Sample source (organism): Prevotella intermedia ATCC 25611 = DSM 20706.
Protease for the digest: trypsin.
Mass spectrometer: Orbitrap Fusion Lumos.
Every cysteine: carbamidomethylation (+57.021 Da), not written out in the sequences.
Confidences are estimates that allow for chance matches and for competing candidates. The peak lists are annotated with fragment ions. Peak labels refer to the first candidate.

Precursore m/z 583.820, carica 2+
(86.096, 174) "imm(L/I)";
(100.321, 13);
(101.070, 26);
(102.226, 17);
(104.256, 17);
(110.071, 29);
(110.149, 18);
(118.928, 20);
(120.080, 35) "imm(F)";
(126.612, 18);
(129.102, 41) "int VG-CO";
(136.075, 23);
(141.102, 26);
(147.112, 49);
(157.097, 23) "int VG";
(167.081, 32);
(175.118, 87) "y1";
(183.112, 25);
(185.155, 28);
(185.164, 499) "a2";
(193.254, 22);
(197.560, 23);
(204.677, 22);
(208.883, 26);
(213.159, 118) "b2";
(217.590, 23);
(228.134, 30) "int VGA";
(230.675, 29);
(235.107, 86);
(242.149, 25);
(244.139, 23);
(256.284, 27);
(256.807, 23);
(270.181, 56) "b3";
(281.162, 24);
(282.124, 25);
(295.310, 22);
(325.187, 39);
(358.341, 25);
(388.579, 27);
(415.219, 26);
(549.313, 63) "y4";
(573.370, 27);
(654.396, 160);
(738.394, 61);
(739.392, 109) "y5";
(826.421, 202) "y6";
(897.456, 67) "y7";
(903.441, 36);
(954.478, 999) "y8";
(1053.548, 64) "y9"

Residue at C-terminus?
Arginine, i.e. R.

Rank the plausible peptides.
LVGASW(kyn)NFIR
Conf.: 0.90

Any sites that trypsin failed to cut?
Count: 0.

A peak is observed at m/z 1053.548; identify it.
The identity of the m/z 1053.548 peak is y9: the last 9 residues (VGASWNFIR), charge 1+.

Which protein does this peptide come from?
Cell division protein FtsX (CTM50_06020, A0A2A6EPX8), residues 201 to 210; it is shared, with other genes numbering 4.